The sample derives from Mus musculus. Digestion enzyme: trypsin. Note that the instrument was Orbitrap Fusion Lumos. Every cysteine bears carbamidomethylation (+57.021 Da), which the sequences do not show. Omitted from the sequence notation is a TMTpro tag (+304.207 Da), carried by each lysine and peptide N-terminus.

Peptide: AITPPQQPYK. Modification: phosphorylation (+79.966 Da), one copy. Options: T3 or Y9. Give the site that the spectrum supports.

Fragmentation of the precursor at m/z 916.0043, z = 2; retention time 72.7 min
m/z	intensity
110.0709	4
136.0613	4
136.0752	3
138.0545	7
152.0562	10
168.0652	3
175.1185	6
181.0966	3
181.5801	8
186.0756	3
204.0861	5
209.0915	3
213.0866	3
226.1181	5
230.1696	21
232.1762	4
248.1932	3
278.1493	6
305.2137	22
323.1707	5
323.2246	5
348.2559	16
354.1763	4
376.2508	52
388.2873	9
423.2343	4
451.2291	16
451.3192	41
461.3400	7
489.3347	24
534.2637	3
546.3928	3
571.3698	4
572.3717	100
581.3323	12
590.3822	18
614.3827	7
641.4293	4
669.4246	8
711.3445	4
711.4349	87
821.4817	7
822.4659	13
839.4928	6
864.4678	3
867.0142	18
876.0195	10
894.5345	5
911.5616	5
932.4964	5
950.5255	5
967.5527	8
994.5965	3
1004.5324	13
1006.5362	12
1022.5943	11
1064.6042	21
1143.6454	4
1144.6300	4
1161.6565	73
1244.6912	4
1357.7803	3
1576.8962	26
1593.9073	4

The signal assigned to y3 at 711.4349, y6 at 1064.6042 and y7 at 1161.6565 is compatible with T3 and not with Y9. The residue carrying it is T3: AIT(+79.97)PPQQPYK.

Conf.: almost certain, 99%
Explained peaks: immonium Y (136.0752), int(PQ) (226.1181), intact tag (305.2137), int(PPQ) (323.1707), a1 (348.2559), int(PQQ) (354.1763), b1 (376.2508), int(PPQQ) (451.2291), y1 (451.3192), a2 (461.3400), b2 (489.3347), b3-H3PO4 (572.3717), y7²⁺ (581.3323), y2 (614.3827), b4-H3PO4 (669.4246), int(PPQQPY) (711.3445), y3 (711.4349), y4-H2O (821.4817), y4-NH3 (822.4659), y4 (839.4928), parent-H3PO4²⁺ (867.0142), b6-H3PO4 (894.5345), y5-NH3 (950.5255), y5 (967.5527), b7-H3PO4 (1022.5943), y6 (1064.6042), y7-NH3 (1144.6300), y7 (1161.6565), y8-H3PO4 (1244.6912), y9-H3PO4 (1357.7803)